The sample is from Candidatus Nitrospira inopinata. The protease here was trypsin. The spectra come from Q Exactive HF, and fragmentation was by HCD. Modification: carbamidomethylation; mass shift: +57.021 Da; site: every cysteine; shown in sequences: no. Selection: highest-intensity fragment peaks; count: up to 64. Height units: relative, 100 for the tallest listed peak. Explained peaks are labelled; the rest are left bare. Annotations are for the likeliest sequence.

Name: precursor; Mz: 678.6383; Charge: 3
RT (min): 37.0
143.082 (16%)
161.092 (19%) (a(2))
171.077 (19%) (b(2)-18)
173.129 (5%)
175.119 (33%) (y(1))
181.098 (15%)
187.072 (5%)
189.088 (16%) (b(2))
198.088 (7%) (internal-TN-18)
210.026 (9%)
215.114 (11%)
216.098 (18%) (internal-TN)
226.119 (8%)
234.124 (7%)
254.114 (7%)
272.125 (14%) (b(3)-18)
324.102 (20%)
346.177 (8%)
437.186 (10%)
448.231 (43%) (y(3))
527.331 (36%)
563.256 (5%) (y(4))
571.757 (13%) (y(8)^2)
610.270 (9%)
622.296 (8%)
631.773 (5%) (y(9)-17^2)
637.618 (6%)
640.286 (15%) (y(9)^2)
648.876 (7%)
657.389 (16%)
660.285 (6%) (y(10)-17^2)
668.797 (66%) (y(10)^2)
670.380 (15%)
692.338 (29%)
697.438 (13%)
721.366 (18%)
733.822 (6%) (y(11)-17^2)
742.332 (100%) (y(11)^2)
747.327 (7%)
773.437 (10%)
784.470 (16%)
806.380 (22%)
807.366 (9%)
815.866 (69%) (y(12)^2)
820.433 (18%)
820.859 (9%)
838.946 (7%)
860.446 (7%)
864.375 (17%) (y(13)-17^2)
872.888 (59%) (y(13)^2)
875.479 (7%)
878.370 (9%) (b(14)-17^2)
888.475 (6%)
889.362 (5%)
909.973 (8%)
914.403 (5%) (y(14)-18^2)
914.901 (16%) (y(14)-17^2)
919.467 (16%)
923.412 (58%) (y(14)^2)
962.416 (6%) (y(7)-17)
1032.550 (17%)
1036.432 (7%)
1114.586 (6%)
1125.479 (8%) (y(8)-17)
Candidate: STTNFFGHYMERDWSR - 0.99
Matched intensity: 58% | Cleavages seen: 10 of 15 | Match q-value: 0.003 | Protein: Putative Iron(III) dicitrate transport protein FecA (NITINOP_1884, A0A0S4KUJ1) | Organism: Candidatus Nitrospira | Order taken from the database: S1-T2, Y9-R12, W14-S15